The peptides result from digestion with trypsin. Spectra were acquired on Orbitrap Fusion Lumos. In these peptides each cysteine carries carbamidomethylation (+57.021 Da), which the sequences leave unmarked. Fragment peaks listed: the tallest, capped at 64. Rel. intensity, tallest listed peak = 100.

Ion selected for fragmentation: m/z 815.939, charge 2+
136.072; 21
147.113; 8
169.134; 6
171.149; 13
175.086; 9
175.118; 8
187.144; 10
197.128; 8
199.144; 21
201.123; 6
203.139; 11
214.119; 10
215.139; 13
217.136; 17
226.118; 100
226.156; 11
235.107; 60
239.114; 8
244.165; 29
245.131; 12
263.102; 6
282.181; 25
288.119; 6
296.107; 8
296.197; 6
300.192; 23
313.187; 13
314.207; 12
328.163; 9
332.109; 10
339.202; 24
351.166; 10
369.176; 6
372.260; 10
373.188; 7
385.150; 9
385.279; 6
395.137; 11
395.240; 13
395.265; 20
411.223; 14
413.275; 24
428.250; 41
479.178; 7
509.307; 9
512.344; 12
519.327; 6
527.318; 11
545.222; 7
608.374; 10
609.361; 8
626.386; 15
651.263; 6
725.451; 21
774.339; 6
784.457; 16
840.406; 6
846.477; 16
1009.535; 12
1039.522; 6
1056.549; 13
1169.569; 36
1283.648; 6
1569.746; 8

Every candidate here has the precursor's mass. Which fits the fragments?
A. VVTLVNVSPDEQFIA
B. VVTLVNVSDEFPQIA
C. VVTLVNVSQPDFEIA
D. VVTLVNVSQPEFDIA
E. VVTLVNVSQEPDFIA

Choice B (VVTLVNVSDEFPQIA).

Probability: 99%
Marked peaks: 171.15 [a2] | 199.14 [b2] | 203.14 [y2] | 282.18 [b3-H2O] | 296.20 [VTL-H2O internal] | 300.19 [b3] | 313.19 [y3-H2O] | 314.21 [VTL internal] | 332.11 [SDE internal] | 339.20 [PQI internal] | 373.19 [FPQ internal] | 385.28 [a4] | 395.27 [b4-H2O] | 411.22 [y4-NH3] | 413.28 [b4] | 428.25 [y4] | 479.18 [SDEF internal] | 512.34 [b5] | 608.37 [b6-H2O] | 609.36 [b6-NH3] | 626.39 [b6] | 725.45 [b7] | 1039.52 [b10-NH3] | 1056.55 [b10] | 1283.65 [b12-NH3]